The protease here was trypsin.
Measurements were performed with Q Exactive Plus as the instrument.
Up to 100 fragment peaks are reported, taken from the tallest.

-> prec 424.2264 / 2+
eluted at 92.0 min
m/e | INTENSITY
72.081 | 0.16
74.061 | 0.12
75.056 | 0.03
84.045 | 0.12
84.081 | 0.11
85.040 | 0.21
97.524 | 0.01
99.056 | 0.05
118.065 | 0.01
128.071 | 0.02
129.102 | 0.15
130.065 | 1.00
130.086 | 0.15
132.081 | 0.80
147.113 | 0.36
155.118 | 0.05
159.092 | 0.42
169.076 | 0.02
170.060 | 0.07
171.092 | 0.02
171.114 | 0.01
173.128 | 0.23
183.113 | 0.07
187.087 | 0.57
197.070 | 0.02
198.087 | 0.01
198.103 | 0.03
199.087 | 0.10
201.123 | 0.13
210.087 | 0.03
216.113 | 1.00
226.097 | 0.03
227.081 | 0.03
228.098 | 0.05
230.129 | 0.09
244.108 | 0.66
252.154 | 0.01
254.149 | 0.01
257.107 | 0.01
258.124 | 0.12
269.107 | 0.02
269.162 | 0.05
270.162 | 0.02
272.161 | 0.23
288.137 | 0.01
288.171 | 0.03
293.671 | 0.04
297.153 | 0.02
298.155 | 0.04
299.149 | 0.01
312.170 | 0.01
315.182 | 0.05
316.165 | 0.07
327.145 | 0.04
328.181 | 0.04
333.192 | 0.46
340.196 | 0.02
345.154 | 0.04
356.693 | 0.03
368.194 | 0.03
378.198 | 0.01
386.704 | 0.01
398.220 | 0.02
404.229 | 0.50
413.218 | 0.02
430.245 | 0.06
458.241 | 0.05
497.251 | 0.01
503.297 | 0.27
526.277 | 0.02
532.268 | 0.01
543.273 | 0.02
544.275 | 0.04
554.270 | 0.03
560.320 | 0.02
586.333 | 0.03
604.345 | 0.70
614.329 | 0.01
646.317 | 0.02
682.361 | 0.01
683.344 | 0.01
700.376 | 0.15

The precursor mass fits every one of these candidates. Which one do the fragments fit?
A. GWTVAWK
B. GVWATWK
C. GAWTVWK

A, that is, GWTVAWK.

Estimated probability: 99%
Peak annotations: 72.081 is V immonium, 74.061 is T immonium, 84.081 is K-NH3 immonium, 129.102 is y1-H2O+, 130.086 is y1-NH3+, 147.113 is y1+, 159.092 is W immonium, 171.114 is internal-VA, 173.128 is internal-TV-CO, 183.113 is internal-TV-H2O, 201.123 is internal-TV, 216.113 is a2+, 226.097 is b2-H2O+, 230.129 is internal-AW-CO, 244.108 is b2+, 252.154 is y4++, 254.149 is internal-TVA-H2O, 258.124 is internal-AW, 272.161 is internal-TVA, 293.671 is y5-H2O++, 315.182 is y2-H2O+, 316.165 is y2-NH3+, 327.145 is b3-H2O+, 333.192 is y2+, 345.154 is b3+, 404.229 is y3+, 458.241 is internal-WTVA, 497.251 is b5-H2O+, 503.297 is y4+, 586.333 is y5-H2O+, 604.345 is y5+